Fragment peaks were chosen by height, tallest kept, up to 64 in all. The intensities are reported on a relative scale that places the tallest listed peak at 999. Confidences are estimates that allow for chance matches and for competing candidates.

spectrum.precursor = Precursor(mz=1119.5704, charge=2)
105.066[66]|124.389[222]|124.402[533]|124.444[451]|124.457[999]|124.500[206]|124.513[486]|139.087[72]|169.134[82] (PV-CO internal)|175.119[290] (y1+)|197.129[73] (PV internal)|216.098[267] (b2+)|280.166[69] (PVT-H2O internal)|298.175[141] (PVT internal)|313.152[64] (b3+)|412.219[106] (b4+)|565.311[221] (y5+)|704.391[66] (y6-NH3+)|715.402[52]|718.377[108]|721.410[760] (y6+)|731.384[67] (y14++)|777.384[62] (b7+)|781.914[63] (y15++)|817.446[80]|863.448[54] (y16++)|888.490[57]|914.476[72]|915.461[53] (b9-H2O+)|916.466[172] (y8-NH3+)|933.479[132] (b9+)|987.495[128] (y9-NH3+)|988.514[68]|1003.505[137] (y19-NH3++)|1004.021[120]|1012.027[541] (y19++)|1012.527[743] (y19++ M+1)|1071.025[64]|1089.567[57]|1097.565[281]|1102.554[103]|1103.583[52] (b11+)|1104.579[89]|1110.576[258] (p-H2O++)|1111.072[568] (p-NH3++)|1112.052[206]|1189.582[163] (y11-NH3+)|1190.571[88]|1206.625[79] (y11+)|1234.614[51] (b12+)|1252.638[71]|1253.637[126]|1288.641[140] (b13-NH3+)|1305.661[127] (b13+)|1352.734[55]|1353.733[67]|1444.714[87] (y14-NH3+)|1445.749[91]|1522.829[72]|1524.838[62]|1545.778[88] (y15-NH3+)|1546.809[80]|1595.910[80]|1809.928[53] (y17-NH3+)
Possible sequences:
  SQPVTYTGVVAMAPDRGIGYR, probability 0.99
PTMs: none; Molecular formula: C98H156N28O30S; Theoretical neutral mass: 2237.1263 Da; Precursor mass error: -0.0 ppm; Explained intensity: 53%; Bond coverage: 14 of 20; Protein: Dihydrofolate reductase (Amuc_2031, B2UP70)

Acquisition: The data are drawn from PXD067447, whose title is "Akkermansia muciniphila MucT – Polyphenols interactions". Sample species: Akkermansia muciniphila ATCC BAA-835. The sample: strain: MucT (ATCC BAA-835); material: cells; medium: basal medium; treatment: vehicle control; time: 12 h. Proteins were subjected to digestion with trypsin. Precursors were fragmented using HCD; instrument: Orbitrap Exploris 480.